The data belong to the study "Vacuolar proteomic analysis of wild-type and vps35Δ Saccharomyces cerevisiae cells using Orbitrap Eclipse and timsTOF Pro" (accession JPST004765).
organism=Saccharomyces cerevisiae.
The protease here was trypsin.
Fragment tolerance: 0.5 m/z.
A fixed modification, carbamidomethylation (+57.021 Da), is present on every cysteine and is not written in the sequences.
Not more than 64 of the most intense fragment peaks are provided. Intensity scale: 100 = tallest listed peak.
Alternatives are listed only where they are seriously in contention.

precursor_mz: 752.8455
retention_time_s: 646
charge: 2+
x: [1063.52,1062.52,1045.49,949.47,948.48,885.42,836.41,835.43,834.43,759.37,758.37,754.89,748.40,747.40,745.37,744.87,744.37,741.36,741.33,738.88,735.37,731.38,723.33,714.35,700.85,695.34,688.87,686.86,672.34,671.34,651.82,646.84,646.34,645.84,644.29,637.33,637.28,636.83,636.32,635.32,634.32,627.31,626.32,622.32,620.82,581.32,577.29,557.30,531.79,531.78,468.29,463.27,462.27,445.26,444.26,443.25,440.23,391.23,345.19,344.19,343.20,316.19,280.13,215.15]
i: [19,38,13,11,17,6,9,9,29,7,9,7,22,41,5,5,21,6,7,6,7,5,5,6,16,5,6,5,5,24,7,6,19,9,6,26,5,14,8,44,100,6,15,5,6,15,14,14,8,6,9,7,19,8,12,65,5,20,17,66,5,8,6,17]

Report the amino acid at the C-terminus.
Arginine, i.e. R.

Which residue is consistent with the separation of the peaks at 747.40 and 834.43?
The gap equals 87.03 and corresponds to serine (S), which has a residue mass of 87.03.

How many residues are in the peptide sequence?
The peptide has 14 residues.

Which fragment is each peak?
215.15 (b2), 316.19 (a3), 344.19 (b3), 391.23 (y3), 443.25 (b4), 462.27 (y4), 463.27 (y4 M+1), 531.79 (y10++), 557.30 (b5), 577.29 (y5), 581.32 (y11++), 634.32 (y6), 635.32 (y6 M+1), 636.83 (y12-H2O++), 645.84 (y12++), 671.34 (b6), 672.34 (b6 M+1), 695.34 (y13++), 741.33 (b7-NH3), 747.40 (y7), 748.40 (y7 M+1), 758.37 (b7), 834.43 (y8), 835.43 (y8 M+1), 948.48 (y9), 949.47 (y9 M+1), 1045.49 (y10-NH3), 1062.52 (y10), 1063.52 (y10 M+1)

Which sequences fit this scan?
DVEVNNSIGDASER
How sure: 99%

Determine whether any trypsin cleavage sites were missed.
It has none.

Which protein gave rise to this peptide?
t-SNARE VTI1 (VTI1, Q04338), residues 56 to 69.

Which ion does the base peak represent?
The signal at m/z 634.32 corresponds to y6, namely the last 6 residues (GDASER), charge 1+.